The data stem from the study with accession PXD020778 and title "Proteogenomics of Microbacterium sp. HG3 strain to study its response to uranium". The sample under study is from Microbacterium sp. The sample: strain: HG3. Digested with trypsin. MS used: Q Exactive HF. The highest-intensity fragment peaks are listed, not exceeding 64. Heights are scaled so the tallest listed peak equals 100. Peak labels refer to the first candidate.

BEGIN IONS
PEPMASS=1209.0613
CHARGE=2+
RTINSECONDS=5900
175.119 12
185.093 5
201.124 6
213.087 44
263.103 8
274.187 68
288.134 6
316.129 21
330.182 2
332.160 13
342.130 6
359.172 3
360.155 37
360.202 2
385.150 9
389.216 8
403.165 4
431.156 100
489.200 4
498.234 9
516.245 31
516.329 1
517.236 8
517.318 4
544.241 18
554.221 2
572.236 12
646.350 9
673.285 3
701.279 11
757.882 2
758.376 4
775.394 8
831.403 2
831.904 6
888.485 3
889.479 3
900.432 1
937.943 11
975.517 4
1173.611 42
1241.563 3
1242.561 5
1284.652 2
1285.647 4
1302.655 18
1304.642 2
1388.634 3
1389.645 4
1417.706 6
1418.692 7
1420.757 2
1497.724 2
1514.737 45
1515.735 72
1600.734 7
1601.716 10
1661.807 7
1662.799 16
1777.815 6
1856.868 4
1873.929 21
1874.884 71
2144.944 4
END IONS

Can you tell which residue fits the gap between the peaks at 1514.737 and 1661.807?
Gap 147.070: phenylalanine (F), residue mass 147.068.

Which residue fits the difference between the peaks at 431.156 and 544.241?
The distance between the peaks is 113.085, which fits the residue mass of leucine or isoleucine (L/I), 113.084.

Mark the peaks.
175.119 [y1], 274.187 [y2], 389.216 [y3], 646.350 [y5], 775.394 [y6], 888.485 [y7], 975.517 [y8], 1173.611 [y10], 1302.655 [y11], 1514.737 [y13], 1661.807 [y14], 831.403 [y14^2], 316.129 [b3], 431.156 [b4], 544.241 [b5], 758.376 [y6-NH3], 1284.652 [y11-H2O], 1497.724 [y13-NH3], 1856.868 [y16-NH3], 288.134 [a3], 403.165 [a4], 516.245 [a5], 185.093 [int(PD-CO)], 201.124 [int(SL)], 213.087 [int(PD)], 263.103 [int(FD)], 342.130 [int(PDE)], 360.155 [int(PDF)], 489.200 [int(FPDE)], 572.236 [int(PDFPD)], 701.279 [int(PDFPDE)], 1515.735 [y13 M+1]

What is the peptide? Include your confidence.
- (-17.03)-QGFDIPDFPDEPTSLEEKDVR (confidence 99%)